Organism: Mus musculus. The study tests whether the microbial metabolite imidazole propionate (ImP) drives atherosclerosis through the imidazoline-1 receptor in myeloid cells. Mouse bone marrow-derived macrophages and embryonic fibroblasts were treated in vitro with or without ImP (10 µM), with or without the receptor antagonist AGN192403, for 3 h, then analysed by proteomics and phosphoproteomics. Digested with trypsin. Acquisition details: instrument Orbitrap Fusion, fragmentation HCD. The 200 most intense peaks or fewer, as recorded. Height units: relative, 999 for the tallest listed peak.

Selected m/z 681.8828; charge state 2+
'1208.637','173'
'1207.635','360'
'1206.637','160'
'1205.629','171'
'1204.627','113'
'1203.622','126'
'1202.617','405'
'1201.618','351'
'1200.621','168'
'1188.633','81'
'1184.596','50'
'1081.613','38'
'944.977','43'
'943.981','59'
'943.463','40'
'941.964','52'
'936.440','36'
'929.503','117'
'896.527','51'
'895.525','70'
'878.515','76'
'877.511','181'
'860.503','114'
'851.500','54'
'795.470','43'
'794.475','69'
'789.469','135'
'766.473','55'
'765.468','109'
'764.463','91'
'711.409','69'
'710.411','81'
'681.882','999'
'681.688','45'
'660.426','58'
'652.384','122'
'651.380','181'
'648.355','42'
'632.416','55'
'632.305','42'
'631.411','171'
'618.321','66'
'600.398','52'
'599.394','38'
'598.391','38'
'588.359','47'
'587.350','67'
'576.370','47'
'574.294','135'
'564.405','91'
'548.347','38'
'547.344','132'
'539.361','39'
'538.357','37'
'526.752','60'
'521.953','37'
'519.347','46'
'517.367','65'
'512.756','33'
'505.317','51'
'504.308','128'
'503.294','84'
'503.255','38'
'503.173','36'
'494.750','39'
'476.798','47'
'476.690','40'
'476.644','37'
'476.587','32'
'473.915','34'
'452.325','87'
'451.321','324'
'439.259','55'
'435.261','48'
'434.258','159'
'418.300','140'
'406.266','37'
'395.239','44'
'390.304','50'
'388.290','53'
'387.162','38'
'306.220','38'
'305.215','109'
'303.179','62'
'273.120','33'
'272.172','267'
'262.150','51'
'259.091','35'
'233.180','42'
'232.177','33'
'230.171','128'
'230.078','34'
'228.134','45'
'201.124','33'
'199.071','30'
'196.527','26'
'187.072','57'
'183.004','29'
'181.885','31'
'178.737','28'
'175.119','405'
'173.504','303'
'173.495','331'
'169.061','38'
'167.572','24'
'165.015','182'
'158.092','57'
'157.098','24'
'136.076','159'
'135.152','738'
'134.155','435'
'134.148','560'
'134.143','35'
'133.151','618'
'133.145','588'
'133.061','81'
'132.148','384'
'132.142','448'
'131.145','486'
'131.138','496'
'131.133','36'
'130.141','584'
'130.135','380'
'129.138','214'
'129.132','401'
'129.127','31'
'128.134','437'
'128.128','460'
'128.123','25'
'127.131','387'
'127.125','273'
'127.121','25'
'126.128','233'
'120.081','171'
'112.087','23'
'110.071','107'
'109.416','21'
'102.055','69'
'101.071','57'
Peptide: (+304.21)-ELLEAVNDR
P(correct): 0.98
Lower-ranked matches: -
Modifications: a TMTpro tag on the N-terminus | Cleavages seen: 6 of 8 | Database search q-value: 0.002 | Taxon: Mus musculus | Observed mass: 1361.751 Da | Residues the ladder does not order: V6-D8
Marked peaks:
| m/z | ion |
|---|---|
| 102.055 | immonium E |
| 112.087 | immonium R-NH3 |
| 126.128 | tag reporter |
| 127.121 | tag reporter |
| 127.125 | tag reporter |
| 127.131 | tag reporter |
| 128.123 | tag reporter |
| 128.128 | tag reporter |
| 128.134 | tag reporter |
| 129.127 | tag reporter |
| 129.132 | tag reporter |
| 129.138 | tag reporter |
| 130.135 | tag reporter |
| 130.141 | tag reporter |
| 131.133 | tag reporter |
| 131.138 | tag reporter |
| 131.145 | tag reporter |
| 132.142 | tag reporter |
| 132.148 | tag reporter |
| 133.145 | tag reporter |
| 133.151 | tag reporter |
| 134.143 | tag reporter |
| 134.148 | tag reporter |
| 134.155 | tag reporter |
| 135.152 | tag reporter |
| 158.092 | y1-NH3 |
| 175.119 | y1 |
| 273.120 | y2-NH3 |
| 305.215 | tag ion |
| 306.220 | tag ion 13C |
| 387.162 | y3-NH3 |
| 406.266 | a1 |
| 434.258 | b1 |
| 435.261 | b1 13C |
| 503.255 | y4 |
| 519.347 | a2 |
| 547.344 | b2 |
| 548.347 | b2 13C |
| 574.294 | y5 |
| 660.426 | b3 |
| 681.882 | prec^2 |
| 789.469 | b4 |
| 860.503 | b5 |
| 929.503 | y8 |
| 1188.633 | b8 |